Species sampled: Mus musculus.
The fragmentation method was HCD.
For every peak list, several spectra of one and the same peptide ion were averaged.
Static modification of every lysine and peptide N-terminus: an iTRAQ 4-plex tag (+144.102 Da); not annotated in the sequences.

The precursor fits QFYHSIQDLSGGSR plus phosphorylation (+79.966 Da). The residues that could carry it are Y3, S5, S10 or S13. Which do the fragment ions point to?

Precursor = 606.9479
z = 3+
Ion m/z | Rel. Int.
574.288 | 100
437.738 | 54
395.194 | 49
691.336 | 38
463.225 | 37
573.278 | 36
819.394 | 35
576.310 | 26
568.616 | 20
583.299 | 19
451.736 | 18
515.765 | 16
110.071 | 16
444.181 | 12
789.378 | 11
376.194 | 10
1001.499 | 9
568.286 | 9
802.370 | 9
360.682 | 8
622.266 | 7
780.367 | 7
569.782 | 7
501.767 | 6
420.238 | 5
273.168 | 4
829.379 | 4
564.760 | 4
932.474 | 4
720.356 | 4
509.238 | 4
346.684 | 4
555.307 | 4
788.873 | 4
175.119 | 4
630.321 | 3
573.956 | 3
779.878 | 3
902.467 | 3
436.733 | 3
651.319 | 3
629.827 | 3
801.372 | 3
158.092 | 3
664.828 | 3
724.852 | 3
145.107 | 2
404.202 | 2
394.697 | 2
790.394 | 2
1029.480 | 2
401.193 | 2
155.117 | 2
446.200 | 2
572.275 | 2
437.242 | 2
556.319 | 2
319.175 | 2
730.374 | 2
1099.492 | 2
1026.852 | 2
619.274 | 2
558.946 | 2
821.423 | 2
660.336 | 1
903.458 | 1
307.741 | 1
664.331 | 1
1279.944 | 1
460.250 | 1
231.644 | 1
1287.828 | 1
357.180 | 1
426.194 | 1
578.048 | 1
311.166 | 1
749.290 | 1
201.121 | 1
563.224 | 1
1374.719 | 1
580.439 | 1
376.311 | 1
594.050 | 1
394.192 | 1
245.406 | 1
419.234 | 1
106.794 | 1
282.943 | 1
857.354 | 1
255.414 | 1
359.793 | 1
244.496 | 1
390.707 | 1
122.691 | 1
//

So it is S5: QFYHS[+79.9663]IQDLSGGSR. The site that agrees with b4++ at 360.682, b3 at 583.299 and b4 at 720.356 is S5 and not Y3. y5 at 463.225, y7 at 691.336 and y8 at 819.394 can be matched with the modification on S5, but not with it on S10. The signal assigned to y5 at 463.225, y7 at 691.336 and y8 at 819.394 is compatible with S5 and not with S13.

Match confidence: almost certain, 99%
What each peak is: 110.071 (imm H) | 145.107 (whole tag) | 158.092 (y1-NH3) | 175.119 (y1) | 201.121 (LS internal) | 273.168 (b1) | 319.175 (y3) | 357.180 (IQD internal) | 360.682 (b4++) | 376.194 (y4) | 395.194 (b5-H3PO4++) | 401.193 (y8-H2O++) | 420.238 (b2) | 444.181 (b5++) | 446.200 (y5-NH3) | 451.736 (b6-H3PO4++) | 463.225 (y5) | 515.765 (b7-H3PO4++) | 555.307 (a3) | 556.319 (a3 isotope) | 569.782 (y11-H3PO4++) | 573.278 (b8-H3PO4++) | 574.288 (precursor-H3PO4+++) | 576.310 (y6) | 583.299 (b3) | 622.266 (b8++) | 629.827 (b9-H3PO4++) | 630.321 (b9-H3PO4++ isotope) | 651.319 (y12-H3PO4++) | 691.336 (y7) | 720.356 (b4) | 724.852 (y13-H3PO4++) | 789.378 (b5-H3PO4) | 790.394 (b5-H3PO4 isotope) | 802.370 (y8-NH3) | 819.394 (y8) | 902.467 (b6-H3PO4) | 903.458 (b6-H3PO4 isotope) | 932.474 (y9) | 1001.499 (y10-H3PO4)